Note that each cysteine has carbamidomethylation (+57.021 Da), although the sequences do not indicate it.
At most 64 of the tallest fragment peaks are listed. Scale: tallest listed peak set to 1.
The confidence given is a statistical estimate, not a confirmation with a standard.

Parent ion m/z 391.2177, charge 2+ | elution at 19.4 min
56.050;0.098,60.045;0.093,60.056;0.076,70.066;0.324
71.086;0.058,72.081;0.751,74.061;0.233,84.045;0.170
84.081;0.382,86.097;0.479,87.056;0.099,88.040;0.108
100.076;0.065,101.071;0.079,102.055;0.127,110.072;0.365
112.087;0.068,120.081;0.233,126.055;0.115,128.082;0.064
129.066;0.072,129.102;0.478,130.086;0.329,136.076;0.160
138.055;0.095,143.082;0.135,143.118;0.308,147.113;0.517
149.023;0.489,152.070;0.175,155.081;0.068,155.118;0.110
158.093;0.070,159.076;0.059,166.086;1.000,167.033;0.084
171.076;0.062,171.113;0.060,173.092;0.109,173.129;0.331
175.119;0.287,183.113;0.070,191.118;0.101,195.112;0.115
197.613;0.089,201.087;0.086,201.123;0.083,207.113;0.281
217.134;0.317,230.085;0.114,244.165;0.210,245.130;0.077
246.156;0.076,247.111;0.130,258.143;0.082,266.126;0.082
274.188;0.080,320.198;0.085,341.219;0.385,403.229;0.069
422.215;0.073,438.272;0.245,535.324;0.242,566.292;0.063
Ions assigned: 70.066 (immonium P) | 72.081 (immonium V) | 84.081 (immonium K-NH3) | 129.102 (y1-H2O) | 130.086 (y1-NH3) | 147.113 (y1) | 183.113 (b2-CH4SO) | 244.165 (y2) | 247.111 (b2) | 341.219 (y3) | 438.272 (y4) | 535.324 (y5)
Proposed peptide: VM[Oxidation]PPPPK
Probability correct: 0.99
Mods: oxidation on M2
Molecular formula: C36H60N8O9S
Monoisotopic mass: 780.4204 Da
Bond coverage: 5 of 6
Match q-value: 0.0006
Order not fixed by the main ion series: V1-M2

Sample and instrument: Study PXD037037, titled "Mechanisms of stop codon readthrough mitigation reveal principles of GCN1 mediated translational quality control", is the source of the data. Species listed for the study: Caenorhabditis elegans and Homo sapiens. Protease for the digest: trypsin. Instrument: Q Exactive HF, HCD.